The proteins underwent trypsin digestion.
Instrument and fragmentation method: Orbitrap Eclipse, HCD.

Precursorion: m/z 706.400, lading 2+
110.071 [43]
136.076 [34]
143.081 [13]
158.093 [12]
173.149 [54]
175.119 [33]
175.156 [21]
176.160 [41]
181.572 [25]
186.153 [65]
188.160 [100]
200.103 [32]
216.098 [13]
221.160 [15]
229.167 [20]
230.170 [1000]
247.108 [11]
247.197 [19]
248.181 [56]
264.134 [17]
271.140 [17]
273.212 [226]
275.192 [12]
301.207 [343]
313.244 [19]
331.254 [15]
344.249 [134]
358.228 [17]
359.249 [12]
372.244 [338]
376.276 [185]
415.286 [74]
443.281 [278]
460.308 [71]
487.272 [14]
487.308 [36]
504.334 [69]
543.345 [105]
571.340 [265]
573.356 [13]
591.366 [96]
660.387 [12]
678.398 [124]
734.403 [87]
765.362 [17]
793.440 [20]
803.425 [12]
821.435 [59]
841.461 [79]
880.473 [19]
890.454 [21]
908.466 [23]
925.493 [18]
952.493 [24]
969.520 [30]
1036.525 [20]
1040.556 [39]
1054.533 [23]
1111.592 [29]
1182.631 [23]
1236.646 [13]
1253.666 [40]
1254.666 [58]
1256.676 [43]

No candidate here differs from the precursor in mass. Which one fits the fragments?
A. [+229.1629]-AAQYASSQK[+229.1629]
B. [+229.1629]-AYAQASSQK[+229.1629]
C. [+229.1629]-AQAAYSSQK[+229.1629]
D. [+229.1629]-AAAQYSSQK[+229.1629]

[+229.1629]-AAAQYSSQK[+229.1629], choice D.

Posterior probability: 99%
Labelled peaks:
230.170  cleaved tag
301.207  b1
372.244  b2
443.281  b3
571.340  b4
273.212  a1
376.276  y1
344.249  a2
678.398  y4
543.345  a4
591.366  y3
734.403  b5
841.461  y5
415.286  a3
504.334  y2
821.435  b6
1040.556  y7
487.308  y2-NH3
136.076  immonium Y
200.103  internal AQ
969.520  y6
1111.592  y8
952.493  y6-NH3
908.466  b7
890.454  b7-H2O
793.440  a6
1036.525  b8
880.473  a7
271.140  internal AAQ
143.081  internal AA
573.356  y3-H2O
216.098  internal SQ
803.425  b6-H2O
660.387  y4-H2O
359.249  y1-NH3